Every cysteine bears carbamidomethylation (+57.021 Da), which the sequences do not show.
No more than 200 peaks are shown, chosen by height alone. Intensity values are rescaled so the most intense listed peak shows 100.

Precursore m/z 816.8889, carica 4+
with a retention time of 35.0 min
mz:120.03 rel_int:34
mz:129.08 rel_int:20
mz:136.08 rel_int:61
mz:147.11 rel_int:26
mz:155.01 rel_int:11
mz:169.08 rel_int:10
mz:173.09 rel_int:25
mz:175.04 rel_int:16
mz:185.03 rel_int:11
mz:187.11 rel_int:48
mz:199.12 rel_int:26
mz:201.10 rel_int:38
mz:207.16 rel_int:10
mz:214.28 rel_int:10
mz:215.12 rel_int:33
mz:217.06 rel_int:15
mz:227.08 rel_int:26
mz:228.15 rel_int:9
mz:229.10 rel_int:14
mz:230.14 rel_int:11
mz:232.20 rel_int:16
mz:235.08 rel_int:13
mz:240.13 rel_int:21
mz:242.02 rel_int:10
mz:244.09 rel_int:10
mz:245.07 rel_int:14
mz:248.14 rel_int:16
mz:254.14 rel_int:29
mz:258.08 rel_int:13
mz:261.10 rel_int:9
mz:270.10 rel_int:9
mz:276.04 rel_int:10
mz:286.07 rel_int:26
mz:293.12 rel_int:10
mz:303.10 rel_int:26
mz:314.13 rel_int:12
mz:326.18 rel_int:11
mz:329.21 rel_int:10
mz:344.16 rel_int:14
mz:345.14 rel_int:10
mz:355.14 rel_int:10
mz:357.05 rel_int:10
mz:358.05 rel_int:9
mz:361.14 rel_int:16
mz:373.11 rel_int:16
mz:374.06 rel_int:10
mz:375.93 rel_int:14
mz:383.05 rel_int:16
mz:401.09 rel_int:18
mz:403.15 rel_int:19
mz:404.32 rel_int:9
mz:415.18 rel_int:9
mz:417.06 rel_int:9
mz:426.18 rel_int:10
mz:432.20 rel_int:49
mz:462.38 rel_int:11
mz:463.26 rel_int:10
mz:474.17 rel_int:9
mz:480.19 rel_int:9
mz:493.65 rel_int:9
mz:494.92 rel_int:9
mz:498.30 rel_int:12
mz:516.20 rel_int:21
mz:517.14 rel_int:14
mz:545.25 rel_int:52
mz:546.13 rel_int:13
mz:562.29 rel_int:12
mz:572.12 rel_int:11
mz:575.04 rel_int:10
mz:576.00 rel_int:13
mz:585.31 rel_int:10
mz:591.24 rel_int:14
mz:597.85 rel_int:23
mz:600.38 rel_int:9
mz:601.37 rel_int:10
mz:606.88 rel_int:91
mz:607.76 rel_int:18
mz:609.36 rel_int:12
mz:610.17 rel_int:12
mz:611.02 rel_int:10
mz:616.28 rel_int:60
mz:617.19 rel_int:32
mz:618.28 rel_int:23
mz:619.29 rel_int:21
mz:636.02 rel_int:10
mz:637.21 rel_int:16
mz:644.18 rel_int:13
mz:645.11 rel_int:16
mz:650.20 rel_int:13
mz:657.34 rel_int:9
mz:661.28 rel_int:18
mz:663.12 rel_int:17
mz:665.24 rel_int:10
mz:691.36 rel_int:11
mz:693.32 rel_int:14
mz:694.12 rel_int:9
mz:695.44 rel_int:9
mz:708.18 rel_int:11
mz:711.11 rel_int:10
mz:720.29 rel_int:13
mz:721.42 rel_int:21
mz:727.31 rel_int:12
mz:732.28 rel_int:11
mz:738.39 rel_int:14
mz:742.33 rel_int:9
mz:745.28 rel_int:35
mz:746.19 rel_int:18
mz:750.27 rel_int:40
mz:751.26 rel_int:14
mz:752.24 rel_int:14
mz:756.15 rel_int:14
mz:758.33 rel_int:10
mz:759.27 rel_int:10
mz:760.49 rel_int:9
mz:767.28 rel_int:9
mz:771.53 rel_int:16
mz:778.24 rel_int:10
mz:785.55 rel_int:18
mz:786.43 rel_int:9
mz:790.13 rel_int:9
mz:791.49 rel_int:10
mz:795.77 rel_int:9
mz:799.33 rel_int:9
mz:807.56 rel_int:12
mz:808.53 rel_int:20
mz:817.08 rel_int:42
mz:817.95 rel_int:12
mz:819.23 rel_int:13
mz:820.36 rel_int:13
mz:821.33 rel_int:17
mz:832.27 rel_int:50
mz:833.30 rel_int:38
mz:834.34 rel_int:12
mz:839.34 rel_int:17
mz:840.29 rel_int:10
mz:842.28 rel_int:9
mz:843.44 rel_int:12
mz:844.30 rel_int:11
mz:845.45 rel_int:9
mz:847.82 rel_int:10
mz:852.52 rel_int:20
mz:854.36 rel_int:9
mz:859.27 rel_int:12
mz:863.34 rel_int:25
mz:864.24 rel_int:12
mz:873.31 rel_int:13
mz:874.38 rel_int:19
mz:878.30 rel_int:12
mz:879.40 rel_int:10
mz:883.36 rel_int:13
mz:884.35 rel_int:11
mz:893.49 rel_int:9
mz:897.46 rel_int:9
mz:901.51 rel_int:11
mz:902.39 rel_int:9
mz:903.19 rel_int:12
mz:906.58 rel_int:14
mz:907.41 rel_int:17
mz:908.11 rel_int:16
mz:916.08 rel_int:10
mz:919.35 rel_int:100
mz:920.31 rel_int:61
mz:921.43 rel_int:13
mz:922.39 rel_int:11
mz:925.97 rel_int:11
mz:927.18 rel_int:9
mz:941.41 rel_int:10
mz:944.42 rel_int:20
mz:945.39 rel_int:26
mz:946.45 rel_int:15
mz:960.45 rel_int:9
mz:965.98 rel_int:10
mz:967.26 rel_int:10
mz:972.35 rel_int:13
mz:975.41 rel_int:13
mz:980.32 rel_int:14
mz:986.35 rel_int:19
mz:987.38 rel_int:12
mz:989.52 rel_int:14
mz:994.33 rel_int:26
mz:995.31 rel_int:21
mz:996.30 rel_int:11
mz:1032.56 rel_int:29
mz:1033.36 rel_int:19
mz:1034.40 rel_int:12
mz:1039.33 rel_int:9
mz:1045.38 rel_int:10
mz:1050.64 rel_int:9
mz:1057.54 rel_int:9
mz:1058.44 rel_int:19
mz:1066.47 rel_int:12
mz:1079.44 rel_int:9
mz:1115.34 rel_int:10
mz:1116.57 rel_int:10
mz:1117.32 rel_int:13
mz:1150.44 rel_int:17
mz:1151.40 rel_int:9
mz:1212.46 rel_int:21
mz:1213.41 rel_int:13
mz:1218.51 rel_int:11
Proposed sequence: ATVEDFPLCVHLVSDEYEQLSSEALEAGR
Conf.: 0.99
Mods: only the fixed ones
Elemental formula: C141H218N36O51S
Matched intensity: 23%
Bonds covered: 14 of 28
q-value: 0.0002
Organism: Drosophila melanogaster
Neutral mass: 3263.526 Da
Residues the ladder does not order: A1-T2, V3-E4, F6-L8, C9-D15, E16-Q19, A27-G28
Ions assigned:
y1	175.04
y3	303.10
y4	432.20
y5	545.25
y6	616.28
y7	745.28
y8	832.27
y9	919.35
y10	1032.56
y14 2+	791.49
b2	173.09
b4	401.09
b5	516.20
b8	873.31
b2-H2O	155.01
b7-H2O	742.33
a3	244.09
F immonium	120.03
Y immonium	136.08
y5 isotope	546.13
y6 isotope	617.19
y7 isotope	746.19
y9 isotope	920.31

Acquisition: Organisms in this study: Drosophila melanogaster and Homo sapiens. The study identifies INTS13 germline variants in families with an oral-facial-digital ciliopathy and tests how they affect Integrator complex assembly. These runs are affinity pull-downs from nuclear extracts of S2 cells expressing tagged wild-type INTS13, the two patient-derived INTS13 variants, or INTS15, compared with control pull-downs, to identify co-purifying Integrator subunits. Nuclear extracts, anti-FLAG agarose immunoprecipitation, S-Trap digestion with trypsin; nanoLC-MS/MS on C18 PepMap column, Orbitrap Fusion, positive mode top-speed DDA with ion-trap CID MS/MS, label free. The sample: strain: S2. Enzymatic digestion was performed using trypsin. Spectrometer: Orbitrap Fusion. The fragment scans are low resolution (about ±0.5 m/z).